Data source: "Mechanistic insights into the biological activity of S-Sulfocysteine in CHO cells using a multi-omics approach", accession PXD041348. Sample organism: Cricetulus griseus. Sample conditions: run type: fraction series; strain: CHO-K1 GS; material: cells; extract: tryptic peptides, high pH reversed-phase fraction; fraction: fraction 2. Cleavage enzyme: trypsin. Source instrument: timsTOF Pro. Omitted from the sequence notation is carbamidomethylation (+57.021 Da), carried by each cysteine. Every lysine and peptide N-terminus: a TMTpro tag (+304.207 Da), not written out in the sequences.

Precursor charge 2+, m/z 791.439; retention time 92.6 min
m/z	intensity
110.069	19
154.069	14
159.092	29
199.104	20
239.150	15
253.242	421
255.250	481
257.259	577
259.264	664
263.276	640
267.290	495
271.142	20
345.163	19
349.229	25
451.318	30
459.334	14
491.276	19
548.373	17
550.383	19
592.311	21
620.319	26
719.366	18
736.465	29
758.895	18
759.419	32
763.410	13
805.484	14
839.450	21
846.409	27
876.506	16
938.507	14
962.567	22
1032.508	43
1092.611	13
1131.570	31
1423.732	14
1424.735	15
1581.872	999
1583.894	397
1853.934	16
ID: ADEPEWVK
Confidence in the match: 0.60
Precursor neutral mass: 1580.863 Da
Peak labels:
- 451.318: y1 +K
- 550.383: y2 +V
- 736.465: y3 +W
- 962.567: y5 +PE
- 491.276: b2 +AD
- 620.319: b3 +E
- 846.409: b5 +PE
- 1032.508: b6 +W
- 1131.570: b7 +V
- 1581.872: precursor
- 159.092: immonium W